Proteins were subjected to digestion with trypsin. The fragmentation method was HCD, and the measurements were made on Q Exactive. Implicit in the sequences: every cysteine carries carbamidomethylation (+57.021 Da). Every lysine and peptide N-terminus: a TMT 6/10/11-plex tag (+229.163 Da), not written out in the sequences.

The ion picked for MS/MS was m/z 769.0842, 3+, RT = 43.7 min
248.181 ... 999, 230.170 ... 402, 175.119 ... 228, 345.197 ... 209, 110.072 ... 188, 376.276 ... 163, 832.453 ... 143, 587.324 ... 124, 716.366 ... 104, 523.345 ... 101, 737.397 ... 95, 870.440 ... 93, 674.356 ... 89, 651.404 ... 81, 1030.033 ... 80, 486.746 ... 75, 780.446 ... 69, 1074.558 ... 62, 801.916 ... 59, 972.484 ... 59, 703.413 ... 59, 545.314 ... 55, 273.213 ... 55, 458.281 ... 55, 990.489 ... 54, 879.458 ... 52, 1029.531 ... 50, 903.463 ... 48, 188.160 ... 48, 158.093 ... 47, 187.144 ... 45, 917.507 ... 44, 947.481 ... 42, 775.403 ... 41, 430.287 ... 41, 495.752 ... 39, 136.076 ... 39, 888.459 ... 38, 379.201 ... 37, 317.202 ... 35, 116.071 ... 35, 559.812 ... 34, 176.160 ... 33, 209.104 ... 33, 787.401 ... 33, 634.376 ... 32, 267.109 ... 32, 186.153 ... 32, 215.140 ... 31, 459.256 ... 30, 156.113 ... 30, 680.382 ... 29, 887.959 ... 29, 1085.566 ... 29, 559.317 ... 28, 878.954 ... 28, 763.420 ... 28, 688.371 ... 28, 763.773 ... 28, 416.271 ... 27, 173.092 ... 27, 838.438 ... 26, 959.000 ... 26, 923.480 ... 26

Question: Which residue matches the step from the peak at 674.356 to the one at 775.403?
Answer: It works out to 101.047, which fits threonine (T) (residue mass 101.048).

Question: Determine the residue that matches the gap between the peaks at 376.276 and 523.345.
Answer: A gap of 147.069 fits phenylalanine (F), residue mass 147.068.

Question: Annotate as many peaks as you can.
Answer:
y1 +K	376.276
y2 +F	523.345
y3 +Q	651.404
y4 +E	780.446
y5 +H	917.507
y5++	459.256
b1 +S	317.202
b2 +V	416.271
b3 +E	545.314
b4 +E	674.356
b5 +T	775.403
b6 +Q	903.463
b7 +S	990.489
y3-NH3	634.376
b7-H2O	972.484
b8-H2O	1085.566
imm(H)	110.072
tag ion	230.170

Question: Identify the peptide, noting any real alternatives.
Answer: SVEETQSLLTAHEQFK (99%)

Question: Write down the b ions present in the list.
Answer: b1, b2, b3, b4, b5, b6 and b7.

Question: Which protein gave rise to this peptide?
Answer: Alpha-actinin-3 (Actn3, O88990), residues 553 to 568.

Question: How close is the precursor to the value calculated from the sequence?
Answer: The calculated value is m/z 769.0862, and the resulting error is -2.6 ppm.

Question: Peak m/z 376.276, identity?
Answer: The ion y1 gives the peak at m/z 376.276; it corresponds to the last residue (K), charge 1+.